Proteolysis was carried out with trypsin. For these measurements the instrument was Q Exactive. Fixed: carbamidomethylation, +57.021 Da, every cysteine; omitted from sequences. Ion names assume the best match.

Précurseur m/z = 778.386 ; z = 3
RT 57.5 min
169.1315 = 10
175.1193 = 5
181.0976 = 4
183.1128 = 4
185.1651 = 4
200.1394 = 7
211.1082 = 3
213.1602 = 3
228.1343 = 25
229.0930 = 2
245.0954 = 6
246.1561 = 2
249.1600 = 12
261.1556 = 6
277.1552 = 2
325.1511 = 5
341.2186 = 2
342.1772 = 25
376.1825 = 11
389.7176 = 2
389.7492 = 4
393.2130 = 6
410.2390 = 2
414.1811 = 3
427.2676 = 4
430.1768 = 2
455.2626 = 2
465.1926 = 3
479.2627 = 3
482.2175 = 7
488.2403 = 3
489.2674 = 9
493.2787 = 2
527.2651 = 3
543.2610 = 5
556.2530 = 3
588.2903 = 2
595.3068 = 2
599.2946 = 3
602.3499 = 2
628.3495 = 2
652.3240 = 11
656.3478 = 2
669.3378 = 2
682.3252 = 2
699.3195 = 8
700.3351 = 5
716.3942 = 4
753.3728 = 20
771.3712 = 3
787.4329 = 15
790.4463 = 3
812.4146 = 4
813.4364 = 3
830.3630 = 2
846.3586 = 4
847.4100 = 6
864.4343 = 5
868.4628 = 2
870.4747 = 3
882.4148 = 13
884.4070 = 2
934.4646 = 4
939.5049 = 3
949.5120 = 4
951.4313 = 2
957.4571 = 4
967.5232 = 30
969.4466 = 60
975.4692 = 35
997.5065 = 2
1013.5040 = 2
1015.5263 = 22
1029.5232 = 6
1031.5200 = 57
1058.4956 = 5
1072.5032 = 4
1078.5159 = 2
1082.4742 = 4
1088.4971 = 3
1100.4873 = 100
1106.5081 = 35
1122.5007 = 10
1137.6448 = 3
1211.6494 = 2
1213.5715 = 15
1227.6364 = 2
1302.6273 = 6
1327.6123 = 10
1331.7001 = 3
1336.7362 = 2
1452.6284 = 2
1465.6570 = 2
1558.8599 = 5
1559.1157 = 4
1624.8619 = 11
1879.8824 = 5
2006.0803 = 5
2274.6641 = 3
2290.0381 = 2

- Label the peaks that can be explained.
  261.16 -> y3+ +GGK | 376.18 -> y4+ +N[+0.9840] | 489.27 -> y5+ +I | 602.35 -> y6+ +I | 716.39 -> y7+ +N | 787.43 -> y8+ +A | 934.46 -> y9+ +M[+15.9949] | 1031.52 -> y10+ +P | 1227.64 -> y12+ +PV | 277.16 -> b2+ +YL | 599.29 -> b6+ | 700.34 -> b7+ +T | 847.41 -> b8+ +F | 975.47 -> b9+ +Q | 488.24 -> b9++ | 1106.51 -> b10+ +M | 1302.63 -> b12+ +PV | 967.52 -> y10-CH4SO+ | 682.33 -> b7-H2O+ | 957.46 -> b9-H2O+ | 1088.50 -> b10-H2O+ | 249.16 -> a2+ | 1078.52 -> a10+ | 228.13 -> LGG internal | 341.22 -> NII internal | 430.18 -> PM[+15.9949]AN internal | 543.26 -> PM[+15.9949]ANI internal | 656.35 -> PM[+15.9949]ANII internal

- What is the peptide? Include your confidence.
  YLGGAHTFQMPVPM[+15.9949]ANIIN[+0.9840]GGK
Match confidence: high, 99%

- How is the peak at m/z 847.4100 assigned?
  Ion: b8+. m/z: 847.4100. Corresponds to the first 8 residues (YLGGAHTF), charge 1+.

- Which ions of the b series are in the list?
  b2, b6, b7, b8, b9, b10 and b12.